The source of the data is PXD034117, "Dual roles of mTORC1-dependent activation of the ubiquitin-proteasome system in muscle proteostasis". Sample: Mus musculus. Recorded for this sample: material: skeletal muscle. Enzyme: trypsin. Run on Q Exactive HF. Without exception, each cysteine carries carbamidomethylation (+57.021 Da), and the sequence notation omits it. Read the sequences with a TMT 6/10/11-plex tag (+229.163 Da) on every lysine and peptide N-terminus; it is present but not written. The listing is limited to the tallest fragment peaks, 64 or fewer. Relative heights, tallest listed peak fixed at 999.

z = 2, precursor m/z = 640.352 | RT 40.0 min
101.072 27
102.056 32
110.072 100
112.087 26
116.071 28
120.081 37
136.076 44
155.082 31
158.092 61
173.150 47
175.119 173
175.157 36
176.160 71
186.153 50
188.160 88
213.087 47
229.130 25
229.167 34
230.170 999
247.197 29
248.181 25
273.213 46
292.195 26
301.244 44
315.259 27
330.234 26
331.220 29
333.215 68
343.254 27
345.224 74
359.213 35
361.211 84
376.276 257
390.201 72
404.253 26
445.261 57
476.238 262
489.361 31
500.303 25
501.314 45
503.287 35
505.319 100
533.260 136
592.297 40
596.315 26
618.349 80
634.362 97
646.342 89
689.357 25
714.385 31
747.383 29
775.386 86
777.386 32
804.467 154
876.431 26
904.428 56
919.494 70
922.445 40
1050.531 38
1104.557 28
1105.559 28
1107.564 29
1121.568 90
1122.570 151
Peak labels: 376.276 y1 +K, 505.319 y2 +E, 634.362 y3 +E, 804.467 y5 +GI, 919.494 y6 +D, 361.211 b1 +M, 476.238 b2 +D, 533.260 b3 +G, 646.342 b4 +I, 775.386 b5 +E, 904.428 b6 +E, 333.215 a1, 618.349 a4, 876.431 a6, 102.056 imm. E, 230.170 intact tag
Candidates: {"MDGIEEK": "confident, 99%"}
Elemental formula: C49[13C]8H96N10[15N]2O18S | Backbone bonds with an ion: 6 of 6 | Species: Mus musculus